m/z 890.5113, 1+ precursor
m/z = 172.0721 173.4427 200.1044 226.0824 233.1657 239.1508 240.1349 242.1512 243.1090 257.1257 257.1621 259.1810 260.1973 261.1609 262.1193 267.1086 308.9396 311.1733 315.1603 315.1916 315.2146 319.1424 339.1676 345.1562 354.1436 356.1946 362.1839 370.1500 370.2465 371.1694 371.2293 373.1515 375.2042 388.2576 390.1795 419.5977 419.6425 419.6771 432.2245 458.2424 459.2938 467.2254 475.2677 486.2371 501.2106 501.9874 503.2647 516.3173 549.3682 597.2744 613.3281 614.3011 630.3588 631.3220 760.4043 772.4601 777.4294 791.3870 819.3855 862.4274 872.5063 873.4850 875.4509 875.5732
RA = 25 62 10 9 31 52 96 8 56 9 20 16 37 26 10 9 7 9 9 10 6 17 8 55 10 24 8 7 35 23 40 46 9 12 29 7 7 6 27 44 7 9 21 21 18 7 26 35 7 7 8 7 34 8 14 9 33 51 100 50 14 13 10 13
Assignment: LFNGAQKL
Confidence in the match: 0.99
Modified residues: none
Precursor mass error: +2.1 ppm
Matched intensity: 38%
Bonds covered: 6 of 7
Neutral mass: 889.504 Da
Peak labels: {"243.1090": "internal-NGA", "260.1973": "y2", "370.2465": "y3-H2O", "516.3173": "y5", "630.3588": "y6", "777.4294": "y7", "233.1657": "a2", "390.1795": "internal-FNGA", "432.2245": "b4", "503.2647": "b5", "261.1609": "b2", "371.1694": "internal-NGAQ", "486.2371": "b5-NH3", "475.2677": "a5", "319.1424": "internal-FNG", "760.4043": "y7-NH3", "872.5063": "p-H2O", "873.4850": "p-NH3", "388.2576": "y3", "375.2042": "b3", "257.1257": "internal-GAQ", "613.3281": "y6-NH3", "631.3220": "b6", "614.3011": "b6-NH3", "459.2938": "y4"}

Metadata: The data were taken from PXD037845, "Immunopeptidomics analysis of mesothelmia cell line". Species of origin: Homo sapiens. The peptides under study were measured in the absence of a protease digestion step. Instrument used: Orbitrap Fusion.